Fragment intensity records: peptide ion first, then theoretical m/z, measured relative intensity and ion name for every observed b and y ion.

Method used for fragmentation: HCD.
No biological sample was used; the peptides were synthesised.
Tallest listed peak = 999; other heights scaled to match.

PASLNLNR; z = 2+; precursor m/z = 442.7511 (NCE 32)
169.097	300	b2
175.119	130	y1
256.129	150	b3
289.162	50	y2
402.246	80	y3
483.256	10	b5
516.289	270	y4
629.373	180	y5
716.405	999	y6
787.442	899	y7

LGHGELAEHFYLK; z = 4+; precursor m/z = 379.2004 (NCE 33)
147.113	999	y1
154.589	60	b3++
171.113	10	b2
247.622	20	b5++
260.197	509	y2
308.172	130	b3
354.197	360	y5++
365.193	60	b4
418.719	60	y6++
423.260	380	y3
448.563	150	y11+++
454.237	160	y7++
456.563	60	b12+++
467.570	90	y12+++
472.733	200	b9++
494.236	400	b5
510.779	100	y8++
546.267	30	b10++
570.329	529	y4
575.301	20	y9++
603.811	90	y10++
607.320	70	b6
672.341	20	y11++
678.357	60	b7
707.388	260	y5
807.400	120	b8
836.430	150	y6
907.467	180	y7
944.458	20	b9
1020.551	40	y8

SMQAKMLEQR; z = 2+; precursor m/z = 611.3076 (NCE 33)
175.119	509	y1
219.080	290	b2
303.178	559	y2
347.138	450	b3
402.723	90	y6++
418.175	160	b4
432.220	230	y3
438.242	80	y7++
502.271	330	y8++
545.304	450	y4
567.792	210	y9++
676.345	979	y5
790.395	60	b7
804.440	729	y6
875.477	999	y7
919.438	90	b8
1003.535	470	y8
1047.496	50	b9

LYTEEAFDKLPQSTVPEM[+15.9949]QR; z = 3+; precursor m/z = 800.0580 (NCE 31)
175.119	70	y1
277.155	350	b2
303.178	30	y2
338.658	210	y5++
378.202	80	b3
388.192	10	y6++
450.213	60	y3
507.245	30	b4
579.255	50	y4
594.788	110	y10++
636.288	30	b5
651.330	20	y11++
676.308	999	y5
707.325	40	b6
715.377	40	y12++
772.891	10	y13++
775.377	130	y6
846.425	30	y14++
854.393	20	b7
876.424	80	y7
881.943	30	y15++
946.465	30	y16++
963.456	160	y8
969.420	30	b8
1010.986	30	y17++
1061.510	50	y18++
1091.515	30	y9
1097.515	50	b9
1188.568	360	y10
1210.599	120	b10
1301.652	40	y11

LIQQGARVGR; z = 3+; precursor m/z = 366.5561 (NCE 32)
175.119	120	y1
227.175	40	b2
232.140	110	y2
308.188	100	y6++
331.209	120	y3
372.217	240	y7++
436.246	999	y8++
492.789	599	y9++
615.369	50	y6
743.427	40	y7